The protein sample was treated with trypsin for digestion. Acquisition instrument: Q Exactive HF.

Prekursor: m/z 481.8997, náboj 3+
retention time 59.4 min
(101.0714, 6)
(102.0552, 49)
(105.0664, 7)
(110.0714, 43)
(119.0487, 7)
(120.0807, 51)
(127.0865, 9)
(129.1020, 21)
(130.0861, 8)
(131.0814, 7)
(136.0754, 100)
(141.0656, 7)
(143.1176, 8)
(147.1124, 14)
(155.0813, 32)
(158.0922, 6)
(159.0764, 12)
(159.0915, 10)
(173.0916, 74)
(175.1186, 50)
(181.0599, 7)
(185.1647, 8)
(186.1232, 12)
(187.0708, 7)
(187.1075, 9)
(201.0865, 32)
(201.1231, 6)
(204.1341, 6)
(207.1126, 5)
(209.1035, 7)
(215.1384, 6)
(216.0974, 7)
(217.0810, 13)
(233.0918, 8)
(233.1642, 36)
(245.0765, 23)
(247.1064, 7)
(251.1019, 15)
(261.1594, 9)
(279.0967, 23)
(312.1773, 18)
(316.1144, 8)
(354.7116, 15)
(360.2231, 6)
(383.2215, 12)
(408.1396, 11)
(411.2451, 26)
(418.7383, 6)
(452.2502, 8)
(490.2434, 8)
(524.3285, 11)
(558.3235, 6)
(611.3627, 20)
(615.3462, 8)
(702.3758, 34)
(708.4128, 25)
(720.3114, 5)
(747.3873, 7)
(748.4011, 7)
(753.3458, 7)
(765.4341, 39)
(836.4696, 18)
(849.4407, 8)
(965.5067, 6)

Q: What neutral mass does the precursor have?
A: Computed: 1442.677 Da. Method: (m/z − 1.00728) × 3.

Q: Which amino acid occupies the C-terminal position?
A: Arginine, R.

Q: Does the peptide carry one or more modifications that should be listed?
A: No reportable modification.

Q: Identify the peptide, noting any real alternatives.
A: AEYDEAGPSIVHR
Chance of being right: 99%

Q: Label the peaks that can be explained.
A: 175.1186 -> y1+, 312.1773 -> y2+, 411.2451 -> y3+, 524.3285 -> y4+, 611.3627 -> y5+, 708.4128 -> y6+, 354.7116 -> y6++, 765.4341 -> y7+, 383.2215 -> y7++, 836.4696 -> y8+, 418.7383 -> y8++, 965.5067 -> y9+, 201.0865 -> b2+, 158.0922 -> y1-NH3+, 748.4011 -> y7-NH3+, 173.0916 -> a2+, 127.0865 -> int(GP-CO), 155.0813 -> int(GP), 201.1231 -> int(SI), 217.0810 -> int(DE-CO), 245.0765 -> int(DE), 251.1019 -> int(YD-CO), 279.0967 -> int(YD), 316.1144 -> int(DEA), 408.1396 -> int(EYD), 102.0552 -> immonium E, 110.0714 -> immonium H, 136.0754 -> immonium Y